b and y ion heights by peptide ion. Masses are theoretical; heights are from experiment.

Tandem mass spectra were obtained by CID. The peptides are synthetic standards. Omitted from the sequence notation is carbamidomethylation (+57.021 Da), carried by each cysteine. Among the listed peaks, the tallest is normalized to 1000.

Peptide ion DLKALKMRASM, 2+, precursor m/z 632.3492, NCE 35
229.12 ... 10 = b2
357.21 ... 40 = b3
400.74 ... 20 = b7 2+
428.25 ... 220 = b4
454.25 ... 90 = y8 2+
464.23 ... 110 = y4
478.79 ... 70 = b8 2+
514.31 ... 90 = b9 2+
518.29 ... 570 = y9 2+
541.33 ... 180 = b5
557.82 ... 200 = b10 2+
574.84 ... 1000 = y10 2+
595.27 ... 380 = y5
669.43 ... 50 = b6
723.36 ... 500 = y6
800.47 ... 30 = b7
836.45 ... 570 = y7
907.49 ... 750 = y8
956.57 ... 10 = b8
1035.58 ... 50 = y9

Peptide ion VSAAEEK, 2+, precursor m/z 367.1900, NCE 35
147.11 ... 40 = y1
187.11 ... 350 = b2
238.62 ... 20 = y4 2+
258.14 ... 60 = b3
274.14 ... 30 = y5 2+
276.16 ... 220 = y2
317.66 ... 50 = y6 2+
329.18 ... 50 = b4
405.20 ... 40 = y3
458.22 ... 250 = b5
476.24 ... 160 = y4
547.27 ... 1000 = y5
587.27 ... 30 = b6
634.30 ... 500 = y6

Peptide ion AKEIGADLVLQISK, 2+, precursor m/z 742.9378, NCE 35
234.14 ... 90 = y2
329.18 ... 210 = b3
343.18 ... 140 = b7 2+
347.23 ... 140 = y3
399.72 ... 100 = b8 2+
400.77 ... 30 = y7 2+
442.27 ... 240 = b4
449.26 ... 10 = b9 2+
458.28 ... 70 = y8 2+
475.29 ... 130 = y4
499.29 ... 120 = b5
505.80 ... 50 = b10 2+
522.31 ... 40 = y10 2+
569.83 ... 80 = b11 2+
570.32 ... 180 = b6
578.85 ... 30 = y11 2+
588.37 ... 340 = y5
626.37 ... 30 = b12 2+
643.37 ... 160 = y12 2+
669.89 ... 80 = b13 2+
685.35 ... 340 = b7
687.44 ... 220 = y6
707.42 ... 200 = y13 2+
798.44 ... 80 = b8
800.52 ... 310 = y7
897.50 ... 200 = b9
915.55 ... 330 = y8
986.59 ... 250 = y9
1010.59 ... 180 = b10
1043.61 ... 1000 = y10
1138.65 ... 180 = b11
1156.69 ... 450 = y11
1251.73 ... 210 = b12
1285.74 ... 490 = y12
1338.76 ... 80 = b13

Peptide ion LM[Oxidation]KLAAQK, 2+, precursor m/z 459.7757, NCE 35
147.11 ... 81 = y1
209.13 ... 27 = y4 2+
251.66 ... 27 = b4 2+
261.13 ... 216 = b2
275.17 ... 54 = y2
329.72 ... 108 = y6 2+
346.21 ... 162 = y3
386.72 ... 81 = b7 2+
389.22 ... 81 = b3
403.23 ... 541 = y7 2+
417.25 ... 297 = y4
502.31 ... 108 = b4
530.33 ... 459 = y5
573.34 ... 81 = b5
644.38 ... 81 = b6
658.42 ... 1000 = y6
772.44 ... 162 = b7
805.46 ... 81 = y7

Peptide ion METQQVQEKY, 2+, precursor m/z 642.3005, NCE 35
261.09 ... 655 = b2
310.18 ... 673 = y2
362.14 ... 255 = b3
439.22 ... 636 = y3
490.20 ... 200 = b4
551.76 ... 309 = b9 2+
567.28 ... 1000 = y4
618.26 ... 400 = b5
666.35 ... 491 = y5
717.32 ... 709 = b6
794.40 ... 455 = y6
845.38 ... 309 = b7
922.46 ... 182 = y7
974.42 ... 345 = b8
1023.51 ... 527 = y8
1102.52 ... 36 = b9
1152.55 ... 36 = y9

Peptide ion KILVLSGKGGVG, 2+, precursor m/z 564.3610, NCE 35
175.11 ... 10 = y2
232.13 ... 20 = y3
242.19 ... 100 = b2
281.15 ... 20 = y7 2+
289.15 ... 20 = y4
327.73 ... 80 = b6 2+
337.70 ... 170 = y8 2+
355.27 ... 150 = b3
356.24 ... 30 = b7 2+
387.23 ... 60 = y9 2+
417.25 ... 110 = y5
420.29 ... 10 = b8 2+
443.77 ... 20 = y10 2+
448.80 ... 20 = b9 2+
454.34 ... 440 = b4
474.27 ... 370 = y6
477.31 ... 90 = b10 2+
500.31 ... 50 = y11 2+
526.84 ... 470 = b11 2+
567.42 ... 50 = b5
654.45 ... 230 = b6
674.38 ... 1000 = y8
711.48 ... 70 = b7
773.45 ... 560 = y9
839.57 ... 100 = b8
886.54 ... 900 = y10
896.59 ... 60 = b9
953.61 ... 40 = b10
999.62 ... 430 = y11

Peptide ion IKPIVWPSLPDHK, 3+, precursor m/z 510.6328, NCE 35
242.19 ... 70 = b2
284.17 ... 30 = y2
369.24 ... 20 = b6 2+
397.21 ... 110 = y7 2+
417.77 ... 10 = b7 2+
490.25 ... 30 = y8 2+
496.25 ... 100 = y4
551.39 ... 10 = b5
609.34 ... 10 = y5
644.86 ... 1000 = y11 2+
696.37 ... 20 = y6
737.47 ... 50 = b6
793.42 ... 80 = y7
979.50 ... 10 = y8

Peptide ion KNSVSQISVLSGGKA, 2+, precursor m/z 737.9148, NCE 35
218.15 ... 23 = y2
243.15 ... 116 = b2
275.17 ... 47 = y3
330.18 ... 116 = b3
332.19 ... 174 = y4
416.25 ... 12 = y9 2+
419.22 ... 395 = y5
429.25 ... 93 = b4
480.28 ... 47 = y10 2+
516.28 ... 70 = b5
523.80 ... 23 = y11 2+
532.31 ... 407 = y6
572.32 ... 12 = b11 2+
573.33 ... 23 = y12 2+
600.83 ... 12 = b12 2+
629.34 ... 174 = b13 2+
631.38 ... 349 = y7
644.34 ... 337 = b6
673.87 ... 93 = y14 2+
693.39 ... 314 = b14 2+
718.41 ... 954 = y8
757.42 ... 442 = b7
831.49 ... 407 = y9
844.45 ... 128 = b8
943.52 ... 453 = b9
959.55 ... 256 = y10
1046.58 ... 1000 = y11
1056.60 ... 558 = b10
1143.64 ... 233 = b11
1145.65 ... 221 = y12
1200.66 ... 151 = b12
1232.68 ... 453 = y13
1257.68 ... 291 = b13
1346.73 ... 593 = y14

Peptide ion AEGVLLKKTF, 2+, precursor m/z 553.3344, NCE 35
166.09 ... 50 = y1
201.09 ... 140 = b2
258.11 ... 190 = b3
267.13 ... 180 = y2
357.18 ... 110 = b4
375.25 ... 70 = y6 2+
395.23 ... 150 = y3
420.27 ... 20 = b8 2+
424.78 ... 120 = y7 2+
453.29 ... 1000 = y8 2+
470.26 ... 500 = b5
517.82 ... 130 = y9 2+
523.32 ... 270 = y4
583.34 ... 90 = b6
636.41 ... 290 = y5
711.44 ... 50 = b7
749.49 ... 550 = y6
839.53 ... 420 = b8
848.56 ... 20 = y7
905.58 ... 160 = y8
940.58 ... 40 = b9

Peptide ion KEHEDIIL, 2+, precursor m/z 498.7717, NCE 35
245.19 ... 60 = y2
370.20 ... 20 = y6 2+
376.68 ... 100 = b6 2+
395.20 ... 20 = b3
433.22 ... 1000 = b7 2+
524.25 ... 10 = b4
639.27 ... 20 = b5
739.40 ... 10 = y6
752.36 ... 220 = b6
865.44 ... 130 = b7